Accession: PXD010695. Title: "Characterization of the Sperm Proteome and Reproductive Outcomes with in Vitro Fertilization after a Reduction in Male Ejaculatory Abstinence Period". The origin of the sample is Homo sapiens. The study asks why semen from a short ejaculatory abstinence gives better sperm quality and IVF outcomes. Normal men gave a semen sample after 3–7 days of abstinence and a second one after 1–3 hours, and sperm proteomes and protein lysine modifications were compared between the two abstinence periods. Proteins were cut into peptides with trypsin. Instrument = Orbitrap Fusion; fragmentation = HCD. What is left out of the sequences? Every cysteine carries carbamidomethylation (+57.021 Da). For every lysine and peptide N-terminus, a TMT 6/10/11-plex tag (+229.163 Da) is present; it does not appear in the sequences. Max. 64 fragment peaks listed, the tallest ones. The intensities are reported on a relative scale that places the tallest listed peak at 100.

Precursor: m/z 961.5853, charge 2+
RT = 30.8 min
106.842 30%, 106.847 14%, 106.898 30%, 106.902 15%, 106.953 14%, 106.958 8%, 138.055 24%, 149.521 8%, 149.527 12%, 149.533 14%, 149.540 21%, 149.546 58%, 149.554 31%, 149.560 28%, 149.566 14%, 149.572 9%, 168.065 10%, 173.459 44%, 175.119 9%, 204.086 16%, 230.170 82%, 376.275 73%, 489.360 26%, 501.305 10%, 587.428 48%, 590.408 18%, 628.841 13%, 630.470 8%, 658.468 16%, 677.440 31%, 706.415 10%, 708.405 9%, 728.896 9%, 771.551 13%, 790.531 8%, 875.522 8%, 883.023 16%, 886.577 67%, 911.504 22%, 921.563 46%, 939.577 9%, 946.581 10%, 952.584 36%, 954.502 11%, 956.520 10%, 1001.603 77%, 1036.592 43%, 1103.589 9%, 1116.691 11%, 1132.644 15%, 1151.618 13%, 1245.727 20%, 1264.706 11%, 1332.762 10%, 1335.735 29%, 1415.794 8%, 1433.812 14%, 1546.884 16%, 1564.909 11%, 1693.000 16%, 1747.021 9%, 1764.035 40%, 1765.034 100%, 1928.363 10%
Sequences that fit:
1. KALDDMISTLK (99%)
Modified residues: only the fixed ones
Explained intensity: 51%
From protein: T-complex protein 1 subunit gamma (CCT3, P49368)
Residues: 128-138
Taxon: Homo sapiens
Precursor neutral mass: 1921.156 Da
Order taken from the database: none
Annotated peaks:
ion	m/z
y1	376.28
y2	489.36
y3	590.41
y4	677.44
y5	790.53
y6	921.56
y7	1036.59
y8	1151.62
y9	1264.71
y10	1335.74
b1	587.43
b2	658.47
b3	771.55
b4	886.58
b5	1001.60
b5++	501.31
b6	1132.64
b7	1245.73
b8	1332.76
b9	1433.81
b10	1546.88
b9-H2O	1415.79
b9-H2O++	708.41
a2	630.47
precursor-H2O++	952.58
tag ion	230.17